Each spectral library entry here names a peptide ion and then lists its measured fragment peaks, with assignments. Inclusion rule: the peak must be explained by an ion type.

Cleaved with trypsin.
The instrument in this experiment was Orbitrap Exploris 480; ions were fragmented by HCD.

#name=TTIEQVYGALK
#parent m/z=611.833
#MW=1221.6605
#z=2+
101.071 : 50 = Imm-Q
102.055 : 26 = Imm-E
129.102 : 92 = y1-H2O
130.086 : 57 = y1-NH3
136.076 : 100 = Imm-Y
147.113 : 72 = y1
185.092 : 26 = b2-H2O
203.103 : 45 = b2
260.196 : 31 = y2
292.129 : 24 = internal-YGA
298.173 : 21 = b3-H2O
551.320 : 31 = y5
650.389 : 24 = y6
778.446 : 34 = y7
907.488 : 74 = y8
1020.571 : 47 = y9
ID confidence: 0.90

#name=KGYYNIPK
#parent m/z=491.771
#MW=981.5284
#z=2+
101.107 : 4 = a1
129.102 : 100 = y1-H2O
130.086 : 8 = y1-NH3
136.075 : 16 = Imm-Y
147.113 : 20 = y1
186.123 : 3 = b2
226.154 : 11 = y2-H2O
244.165 : 58 = y2
483.258 : 10 = precursor-NH3^2+
609.267 : 7 = b5-NH3
626.289 : 4 = b5
711.381 : 5 = a6
722.350 : 5 = b6-NH3
739.377 : 10 = b6
854.440 : 14 = y7
ID confidence: 0.99

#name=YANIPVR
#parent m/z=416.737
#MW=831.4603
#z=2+
136.075 : 100 = Imm-Y
169.133 : 1 = internal-PV-CO
175.119 : 11 = y1
186.088 : 2 = internal-AN
197.128 : 1 = internal-PV
200.139 : 7 = internal-NI-CO
207.112 : 50 = a2
228.134 : 2 = internal-NI
235.107 : 22 = b2
274.186 : 2 = y2
349.150 : 16 = b3
353.228 : 1 = y3-H2O
354.213 : 8 = y3-NH3
371.239 : 50 = y3
408.224 : 1 = precursor-NH3^2+
484.323 : 12 = y4
581.340 : 6 = y5-NH3
598.366 : 71 = y5
652.376 : 6 = y6-NH3
669.403 : 39 = y6
ID confidence: 0.99

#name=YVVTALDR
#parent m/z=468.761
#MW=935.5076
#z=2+
136.075 : 100 = Imm-Y
175.118 : 24 = y1
235.143 : 67 = a2
263.139 : 29 = b2
474.267 : 12 = y4
575.315 : 33 = y5
674.382 : 81 = y6
773.448 : 10 = y7
ID confidence: 0.99